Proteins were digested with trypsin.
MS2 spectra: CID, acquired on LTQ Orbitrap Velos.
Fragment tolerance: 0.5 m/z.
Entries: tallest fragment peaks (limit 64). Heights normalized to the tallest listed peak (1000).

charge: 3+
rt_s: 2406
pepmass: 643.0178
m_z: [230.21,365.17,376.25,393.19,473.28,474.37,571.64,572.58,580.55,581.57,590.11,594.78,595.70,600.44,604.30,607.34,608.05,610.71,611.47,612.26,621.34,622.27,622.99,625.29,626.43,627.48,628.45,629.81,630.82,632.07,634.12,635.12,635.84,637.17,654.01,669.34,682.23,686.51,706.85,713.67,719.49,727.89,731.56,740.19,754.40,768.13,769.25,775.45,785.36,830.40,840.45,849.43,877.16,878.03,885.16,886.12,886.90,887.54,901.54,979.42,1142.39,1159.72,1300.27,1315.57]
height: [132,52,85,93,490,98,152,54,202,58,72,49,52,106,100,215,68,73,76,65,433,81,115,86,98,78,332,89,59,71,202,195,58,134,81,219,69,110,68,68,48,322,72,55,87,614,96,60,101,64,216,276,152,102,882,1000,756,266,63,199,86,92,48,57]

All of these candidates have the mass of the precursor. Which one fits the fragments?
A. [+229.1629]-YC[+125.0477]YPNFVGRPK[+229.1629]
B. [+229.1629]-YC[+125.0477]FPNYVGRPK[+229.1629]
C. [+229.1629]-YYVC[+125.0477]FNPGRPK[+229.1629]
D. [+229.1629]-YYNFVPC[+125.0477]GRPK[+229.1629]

B, peptide [+229.1629]-YC[+125.0477]FPNYVGRPK[+229.1629]. Tally of matched b and y ions: 12 for A, 14 for B, 8 for C and 7 for D.

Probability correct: 0.99
Identified fragments: {"376.25": "y1", "473.28": "y2", "686.51": "y4", "785.36": "y5", "1159.72": "y8", "580.55": "y8++", "654.01": "y9++", "979.42": "b5", "1142.39": "b6", "727.89": "b9++", "611.47": "y3-H2O", "669.34": "y4-NH3", "365.17": "a1", "740.19": "a3", "393.19": "b1 or y5++", "621.34": "b2 or b7++", "768.13": "y10++ or b3", "637.17": "precursor-H2O+++", "474.37": "y2 isotope"}